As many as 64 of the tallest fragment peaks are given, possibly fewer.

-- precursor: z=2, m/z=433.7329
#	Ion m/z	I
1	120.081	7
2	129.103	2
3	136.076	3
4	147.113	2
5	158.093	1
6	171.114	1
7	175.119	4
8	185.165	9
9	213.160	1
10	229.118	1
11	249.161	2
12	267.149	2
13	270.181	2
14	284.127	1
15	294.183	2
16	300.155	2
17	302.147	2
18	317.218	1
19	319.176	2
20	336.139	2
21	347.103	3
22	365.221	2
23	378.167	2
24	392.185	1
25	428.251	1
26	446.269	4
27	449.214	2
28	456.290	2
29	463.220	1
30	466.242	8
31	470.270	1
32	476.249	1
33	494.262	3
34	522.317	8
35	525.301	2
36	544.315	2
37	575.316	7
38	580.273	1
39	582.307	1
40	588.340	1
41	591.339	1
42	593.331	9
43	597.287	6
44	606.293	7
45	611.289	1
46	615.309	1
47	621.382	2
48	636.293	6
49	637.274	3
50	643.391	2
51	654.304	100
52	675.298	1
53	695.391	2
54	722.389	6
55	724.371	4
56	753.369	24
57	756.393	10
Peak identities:
175.119,y1
319.176,y3
466.242,y4
597.287,y5
654.304,y6
753.369,y7
213.160,b2
270.181,b3
158.093,y1-NH3
302.147,y3-NH3
449.214,y4-NH3
636.293,y6-H2O
637.274,y6-NH3
185.165,a2
336.139,internal-GMF
120.081,imm. F
Top hit: LVGMFSGR
Match confidence: almost certain
PTMs: none | Chemical formula: C38H63N11O10S | Calculated monoisotopic mass: 865.4480 Da | Precursor error: +3.7 ppm | Explained intensity: 62% | Observed mass: 865.451 Da

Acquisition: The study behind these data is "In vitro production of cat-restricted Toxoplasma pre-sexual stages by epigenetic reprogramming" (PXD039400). The study covers Homo sapiens and Toxoplasma gondii RH. Sample details: strain: RH AP2XII-1 mAID / AP2XI-2 mAID; material: infected human foreskin fibroblast cells; genotype: AP2XII-1 and AP2XI-2 conditional double knockdown (auxin-inducible degron); treatment: indole-3-acetic acid (AP2 depletion); time: 48 h; medium: DMEM with 10% fetal bovine serum. Protease for the digest: trypsin. Instrument for these spectra: Q Exactive HF.